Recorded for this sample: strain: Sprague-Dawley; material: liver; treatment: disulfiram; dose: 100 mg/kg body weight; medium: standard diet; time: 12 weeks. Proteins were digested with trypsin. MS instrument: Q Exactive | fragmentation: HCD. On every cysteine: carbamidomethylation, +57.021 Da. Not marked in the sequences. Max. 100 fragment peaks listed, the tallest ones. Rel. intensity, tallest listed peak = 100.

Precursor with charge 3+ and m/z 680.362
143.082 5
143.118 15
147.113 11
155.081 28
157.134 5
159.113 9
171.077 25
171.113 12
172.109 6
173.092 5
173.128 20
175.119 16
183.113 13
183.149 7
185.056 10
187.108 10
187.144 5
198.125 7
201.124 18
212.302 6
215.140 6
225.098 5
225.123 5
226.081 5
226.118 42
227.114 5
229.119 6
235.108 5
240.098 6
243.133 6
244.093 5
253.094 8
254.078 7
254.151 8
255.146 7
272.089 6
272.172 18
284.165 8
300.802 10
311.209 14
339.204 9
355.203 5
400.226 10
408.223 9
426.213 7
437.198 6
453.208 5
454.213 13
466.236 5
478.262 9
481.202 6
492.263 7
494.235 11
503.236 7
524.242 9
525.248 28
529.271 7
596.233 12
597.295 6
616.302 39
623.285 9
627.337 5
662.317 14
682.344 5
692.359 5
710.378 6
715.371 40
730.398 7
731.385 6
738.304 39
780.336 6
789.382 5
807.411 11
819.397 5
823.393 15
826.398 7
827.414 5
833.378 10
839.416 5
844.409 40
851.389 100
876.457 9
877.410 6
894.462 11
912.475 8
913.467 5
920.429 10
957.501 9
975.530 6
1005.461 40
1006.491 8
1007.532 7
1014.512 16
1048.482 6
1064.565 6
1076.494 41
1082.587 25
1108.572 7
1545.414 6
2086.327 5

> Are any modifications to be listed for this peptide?
None to report.

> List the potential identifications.
SVVSHSLTTLGIEVSEQPR, probability 99%

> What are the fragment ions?
715.371: y6 | 844.409: y7 | 616.302: y5 | 1082.587: b11 | 272.172: y2 | 175.119: y1 | 1014.512: y9 | 894.462: b9-H2O | 400.226: y3 | 187.108: b2 | 159.113: a2 | 957.501: y8 | 912.475: b9 | 492.263: b5-H2O | 529.271: y4 | 255.146: y2-NH3 | 1007.532: b10-H2O | 826.398: y7-H2O | 597.295: b6 | 710.378: b7 | 1064.565: b11-H2O | 355.203: b4-H2O | 692.359: b7-H2O